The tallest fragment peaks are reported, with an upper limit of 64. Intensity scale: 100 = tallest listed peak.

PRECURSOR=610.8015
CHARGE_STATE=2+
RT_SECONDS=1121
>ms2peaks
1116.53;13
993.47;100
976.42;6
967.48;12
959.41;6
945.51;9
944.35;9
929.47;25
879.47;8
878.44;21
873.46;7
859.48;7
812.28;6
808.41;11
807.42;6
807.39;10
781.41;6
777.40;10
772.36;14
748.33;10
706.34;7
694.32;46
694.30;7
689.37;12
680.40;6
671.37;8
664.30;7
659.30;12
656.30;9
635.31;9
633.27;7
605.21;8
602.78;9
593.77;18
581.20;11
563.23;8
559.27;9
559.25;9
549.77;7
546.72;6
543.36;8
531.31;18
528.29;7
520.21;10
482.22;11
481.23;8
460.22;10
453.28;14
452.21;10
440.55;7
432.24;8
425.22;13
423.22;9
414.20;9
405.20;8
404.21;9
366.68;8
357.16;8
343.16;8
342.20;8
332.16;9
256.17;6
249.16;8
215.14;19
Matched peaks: 694.32 y5; 404.21 y6^2 +I; 878.44 y7 +A; 993.47 y8 +D; 343.16 b3 +NID; 414.20 b4 +A; 929.47 y8-CH4SO; 656.30 b6-H2O; 332.16 internal AIM(+15.99)
Best hit: NIDAIM(+15.99)DWVK
Match probability: 90%
Molecular formula: C54H85N13O17S
Cleavages seen: 4 of 9
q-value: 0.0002
Protein match: ER-retained PMA1-suppressing protein 1 (EPS1, P40557)
Position in protein: 433-442
Taxon: Saccharomyces cerevisiae
Observed mass: 1219.588 Da

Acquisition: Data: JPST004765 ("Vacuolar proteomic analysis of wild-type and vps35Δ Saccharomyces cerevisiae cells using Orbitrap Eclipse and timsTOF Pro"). The material is from Saccharomyces cerevisiae. Sample details: strain: BY4741; material: isolated vacuoles; genotype: wild type; time: stationary phase. Proteolytic enzyme: trypsin.